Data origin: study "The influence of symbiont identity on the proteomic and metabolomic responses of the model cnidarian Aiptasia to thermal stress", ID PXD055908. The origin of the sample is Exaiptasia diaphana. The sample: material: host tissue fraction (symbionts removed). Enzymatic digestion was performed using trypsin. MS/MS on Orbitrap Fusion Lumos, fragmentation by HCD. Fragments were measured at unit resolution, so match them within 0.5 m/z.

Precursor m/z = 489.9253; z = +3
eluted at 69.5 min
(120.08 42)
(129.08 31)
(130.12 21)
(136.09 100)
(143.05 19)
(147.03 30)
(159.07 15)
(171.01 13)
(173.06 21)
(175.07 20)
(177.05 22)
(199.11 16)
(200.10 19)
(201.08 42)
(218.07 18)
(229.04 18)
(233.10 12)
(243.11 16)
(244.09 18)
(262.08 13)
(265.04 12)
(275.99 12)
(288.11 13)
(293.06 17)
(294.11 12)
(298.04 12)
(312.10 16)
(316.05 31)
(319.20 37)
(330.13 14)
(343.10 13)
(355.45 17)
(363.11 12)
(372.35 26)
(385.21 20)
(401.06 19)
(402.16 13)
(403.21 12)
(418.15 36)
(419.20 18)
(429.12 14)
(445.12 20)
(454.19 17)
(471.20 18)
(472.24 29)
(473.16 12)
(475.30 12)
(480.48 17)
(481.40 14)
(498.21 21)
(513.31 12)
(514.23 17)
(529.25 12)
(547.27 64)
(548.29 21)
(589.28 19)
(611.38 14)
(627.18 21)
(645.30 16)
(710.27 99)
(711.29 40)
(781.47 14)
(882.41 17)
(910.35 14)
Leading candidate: ISDLESLYEVTAK
ID confidence: 0.99
Other candidates: none
Modifications: none
Error: +2.5 ppm
Matched intensity: 49%
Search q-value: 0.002
From protein: Uncharacterized protein (A0A913WWE5)
Organism: Exaiptasia diaphana
Measured neutral mass: 1466.754 Da
Peak identities:
(120.08 42) <?>
(129.08 31) <y1-H2O>
(130.12 21) <?>
(136.09 100) <Imm-Y>
(143.05 19) <?>
(147.03 30) <y1>
(159.07 15) <?>
(171.01 13) <?>
(173.06 21) <a2>
(175.07 20) <?>
(177.05 22) <?>
(199.11 16) <?>
(200.10 19) <y2-H2O>
(201.08 42) <b2>
(218.07 18) <y2>
(229.04 18) <?>
(233.10 12) <?>
(243.11 16) <?>
(244.09 18) <?>
(262.08 13) <?>
(265.04 12) <?>
(275.99 12) <?>
(288.11 13) <a3>
(293.06 17) <?>
(294.11 12) <?>
(298.04 12) <b3-H2O>
(312.10 16) <?>
(316.05 31) <b3>
(319.20 37) <y3>
(330.13 14) <?>
(343.10 13) <?>
(355.45 17) <?>
(363.11 12) <?>
(372.35 26) <?>
(385.21 20) <?>
(401.06 19) <?>
(402.16 13) <?>
(403.21 12) <?>
(418.15 36) <y4>
(419.20 18) <?>
(429.12 14) <b4>
(445.12 20) <?>
(454.19 17) <?>
(471.20 18) <?>
(472.24 29) <?>
(473.16 12) <?>
(475.30 12) <?>
(480.48 17) <?>
(481.40 14) <?>
(498.21 21) <?>
(513.31 12) <?>
(514.23 17) <?>
(529.25 12) <y5-H2O>
(547.27 64) <y5>
(548.29 21) <y5 13C>
(589.28 19) <?>
(611.38 14) <?>
(627.18 21) <b6-H2O>
(645.30 16) <b6>
(710.27 99) <y6>
(711.29 40) <y6 13C>
(781.47 14) <?>
(882.41 17) <?>
(910.35 14) <y8>